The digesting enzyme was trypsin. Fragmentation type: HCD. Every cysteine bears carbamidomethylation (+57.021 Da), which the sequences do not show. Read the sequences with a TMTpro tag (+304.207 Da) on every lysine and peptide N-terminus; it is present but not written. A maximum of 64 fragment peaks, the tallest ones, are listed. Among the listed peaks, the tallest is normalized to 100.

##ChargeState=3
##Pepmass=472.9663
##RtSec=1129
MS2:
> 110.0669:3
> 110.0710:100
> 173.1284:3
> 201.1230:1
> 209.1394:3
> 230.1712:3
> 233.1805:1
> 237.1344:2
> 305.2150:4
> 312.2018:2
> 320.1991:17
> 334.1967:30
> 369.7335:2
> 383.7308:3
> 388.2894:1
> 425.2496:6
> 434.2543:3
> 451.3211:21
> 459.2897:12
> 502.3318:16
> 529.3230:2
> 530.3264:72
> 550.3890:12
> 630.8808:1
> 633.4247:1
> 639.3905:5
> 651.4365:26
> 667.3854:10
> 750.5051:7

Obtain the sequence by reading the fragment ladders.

Converting the precursor at m/z 472.9663 (3+) to neutral mass gives 1415.877 Da.

Series: y; read from: C-terminus; start: water plus a proton (19.018):
y1 451.3211: +432.3033 = K(+304.21)
y2 550.3890: +99.0679 = V
y3 651.4365: +101.0475 = T
y4 750.5051: +99.0686 = V
Last y ion to whole peptide (MH+): 666.38 = a gap (residues unknown)

The b series goes from the N-terminus, and its starting value is a proton (1.007):
b2 459.2897: +458.2824 = a gap (could be G + P, after taking off the terminal +304.21, in either order)
b3 530.3264: +71.0367 = A
b4 667.3854: +137.0590 = H

Result: {458.2824}AHVTVK, incomplete where a mass is shown.

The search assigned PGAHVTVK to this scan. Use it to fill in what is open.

- (+304.21)-PG: calculated 458.281, observed 458.2824
The whole peptide comes to 1415.875 Da, against 1415.877 measured.

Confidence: 99%
Identified fragments: immonium H (110.07), b3 (530.33), b4++ (334.20), y3 (651.44), y1 (451.32), a3 (502.33), b2 (459.29), y2 (550.39), b4 (667.39), y4 (750.51), b6-H2O++ (425.25), a4 (639.39), whole tag (305.22), internal VT-CO (173.13), b5++ (383.73), b6++ (434.25), internal HV-CO (209.14), internal HV (237.13), internal VT (201.12), y3-H2O (633.42)